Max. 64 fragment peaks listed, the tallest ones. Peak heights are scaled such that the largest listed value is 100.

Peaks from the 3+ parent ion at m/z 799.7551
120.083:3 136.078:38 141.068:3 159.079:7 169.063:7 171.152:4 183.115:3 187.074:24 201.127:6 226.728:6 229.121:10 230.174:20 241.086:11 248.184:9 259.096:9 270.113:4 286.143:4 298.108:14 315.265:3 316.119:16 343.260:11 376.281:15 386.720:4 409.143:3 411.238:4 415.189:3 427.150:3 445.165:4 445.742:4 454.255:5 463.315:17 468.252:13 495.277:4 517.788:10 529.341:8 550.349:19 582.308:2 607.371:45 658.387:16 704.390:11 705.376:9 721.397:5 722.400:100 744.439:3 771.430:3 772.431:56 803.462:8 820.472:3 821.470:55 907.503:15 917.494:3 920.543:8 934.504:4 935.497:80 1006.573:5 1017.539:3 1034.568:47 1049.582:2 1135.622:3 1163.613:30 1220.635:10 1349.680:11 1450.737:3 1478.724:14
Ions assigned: 376.281 (y1) | 463.315 (y2) | 550.349 (y3) | 607.371 (y4) | 343.260 (b1) | 529.341 (b2) | 658.387 (b3) | 772.431 (b4) | 935.497 (b5) | 1034.568 (b6) | 1163.613 (b7) | 1220.635 (b8) | 1349.680 (b9) | 1478.724 (b10) | 704.390 (y5-17) | 803.462 (y6-17) | 917.494 (b5-18) | 1017.539 (b6-17) | 315.265 (a1) | 744.439 (a4) | 907.503 (a5) | 1006.573 (a6) | 1135.622 (a7) | 1450.737 (a10) | 159.079 (internal EG-28) | 169.063 (internal EG-18) | 187.074 (internal EG) | 201.127 (internal VE-28) | 229.121 (internal VE) | 241.086 (internal EE-18) | 259.096 (internal EE) | 286.143 (internal VEG) | 298.108 (internal EGE-18) | 316.119 (internal EGE) | 415.189 (internal VEGE) | 445.165 (internal EGEE) | 136.078 (immonium Y) | 230.174 (whole tag)
Potential peptides:
* [+229.1629]-IWENYVEGEEVVNGSSK[+229.1629] [high]
Modifications: a TMT 6/10/11-plex tag on the N-terminus and a TMT 6/10/11-plex tag on K17
Precursor error: +7.1 ppm
Share of listed intensity explained: 69%
Measured neutral mass: 2396.243 Da
Order taken from the database: V11-N13

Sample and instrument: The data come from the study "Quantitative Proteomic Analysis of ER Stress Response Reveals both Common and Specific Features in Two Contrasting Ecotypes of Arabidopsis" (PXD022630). Organism: Arabidopsis thaliana. Recorded for this sample: material: whole seedlings. Protein cleavage by trypsin. MS instrument: Q Exactive | fragmentation: HCD.